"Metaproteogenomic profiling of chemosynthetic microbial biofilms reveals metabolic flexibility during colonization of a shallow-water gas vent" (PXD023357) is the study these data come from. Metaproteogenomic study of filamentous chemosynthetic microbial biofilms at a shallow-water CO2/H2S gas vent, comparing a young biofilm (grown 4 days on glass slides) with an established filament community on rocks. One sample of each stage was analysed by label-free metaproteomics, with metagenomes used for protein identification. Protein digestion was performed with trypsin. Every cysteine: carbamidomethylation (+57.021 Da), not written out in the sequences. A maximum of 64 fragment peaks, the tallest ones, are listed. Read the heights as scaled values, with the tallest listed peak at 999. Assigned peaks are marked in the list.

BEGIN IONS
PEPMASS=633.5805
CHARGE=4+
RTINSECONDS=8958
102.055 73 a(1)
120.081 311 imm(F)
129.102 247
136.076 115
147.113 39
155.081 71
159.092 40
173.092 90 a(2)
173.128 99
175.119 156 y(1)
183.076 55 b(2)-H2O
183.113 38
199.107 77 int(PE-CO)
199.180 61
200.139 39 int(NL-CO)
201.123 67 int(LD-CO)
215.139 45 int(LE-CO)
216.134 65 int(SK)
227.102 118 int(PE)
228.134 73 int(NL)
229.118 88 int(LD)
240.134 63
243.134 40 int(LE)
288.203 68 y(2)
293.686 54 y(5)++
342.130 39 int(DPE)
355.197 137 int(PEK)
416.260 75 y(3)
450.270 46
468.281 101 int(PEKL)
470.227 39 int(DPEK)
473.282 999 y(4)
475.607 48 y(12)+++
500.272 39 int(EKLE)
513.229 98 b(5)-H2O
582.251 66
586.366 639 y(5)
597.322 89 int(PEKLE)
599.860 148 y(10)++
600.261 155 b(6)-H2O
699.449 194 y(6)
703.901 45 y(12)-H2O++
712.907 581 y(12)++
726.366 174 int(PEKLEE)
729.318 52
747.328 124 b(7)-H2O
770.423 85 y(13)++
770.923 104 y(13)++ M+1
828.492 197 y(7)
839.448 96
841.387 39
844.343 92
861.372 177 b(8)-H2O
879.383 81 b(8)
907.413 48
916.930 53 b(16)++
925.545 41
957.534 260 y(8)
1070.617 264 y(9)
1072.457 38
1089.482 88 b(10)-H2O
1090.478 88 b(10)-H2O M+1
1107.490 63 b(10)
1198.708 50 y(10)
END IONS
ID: EASKDSFNLDPEKLEEILGQIR - secure
PTMs: none
Monoisotopic mass: 2530.2915 Da
Precursor error: +0.6 ppm
Precursor neutral mass: 2530.293 Da
Order taken from the database: E1-N8, P11-E12